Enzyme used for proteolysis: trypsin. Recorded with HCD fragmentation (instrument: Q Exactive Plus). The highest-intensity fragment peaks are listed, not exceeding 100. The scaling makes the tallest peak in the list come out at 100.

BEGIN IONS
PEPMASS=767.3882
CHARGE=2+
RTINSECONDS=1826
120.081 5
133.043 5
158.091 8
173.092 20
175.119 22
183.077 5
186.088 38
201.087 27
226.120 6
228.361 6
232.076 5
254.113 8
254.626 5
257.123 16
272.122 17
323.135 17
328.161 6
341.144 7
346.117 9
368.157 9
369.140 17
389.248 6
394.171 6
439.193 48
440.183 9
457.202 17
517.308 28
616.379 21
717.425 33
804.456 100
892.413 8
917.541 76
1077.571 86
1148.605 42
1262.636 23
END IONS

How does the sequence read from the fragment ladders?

Precursor neutral mass is 1532.762 Da (m/z 767.3882, charge state 2+).

y ladder, read from the C-terminal end, beginning with water plus a proton (19.018):
y1 175.119: +156.101 = R
y3 389.248: +214.129 = a gap that fits L/I + T (order open)
y4 517.308: +128.060 = Q
y5 616.379: +99.071 = V
y6 717.425: +101.046 = T
y7 804.456: +87.031 = S
y8 917.541: +113.085 = L/I
y9 1077.571: +160.030 = C(+57.02)
y10 1148.605: +71.034 = A
y11 1262.636: +114.031 = N
Subtract the last y ion from the whole peptide (MH+): 271.13 = a gap that fits D + R (order open)

b series read N-terminus first; origin at a proton (1.007):
b2 201.087: +200.080 = a gap that fits A + E (order open)
b3 272.122: +71.035 = A
b5 457.202: +185.080 = a gap that fits A + N, or G + Q (order open)

These steps get as far as <200.080>ANAC(+57.02)LSTVQ<214.129>R, leaving the gaps open. L = Leu or Ile.

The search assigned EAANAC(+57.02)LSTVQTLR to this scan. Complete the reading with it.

The gap of 200.080 is EA, calculated 200.080.
The gap of 214.129 is TL, calculated 214.132.
Whole peptide: calculated 1532.762 Da, measured 1532.762.

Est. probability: 99%
Marked peaks: 175.119: y1, 389.248: y3, 517.308: y4, 616.379: y5, 717.425: y6, 804.456: y7, 917.541: y8, 1077.571: y9, 1148.605: y10, 1262.636: y11, 201.087: b2, 272.122: b3, 457.202: b5, 158.091: y1-NH3, 183.077: b2-H2O, 254.113: b3-H2O, 368.157: b4-H2O, 369.140: b4-NH3, 439.193: b5-H2O, 440.183: b5-NH3, 173.092: a2, 186.088: int AN, 232.076: int AC(+57.02), 257.123: int AAN, 328.161: int AANA, 346.117: int NAC(+57.02), 133.043: imm. C(cam)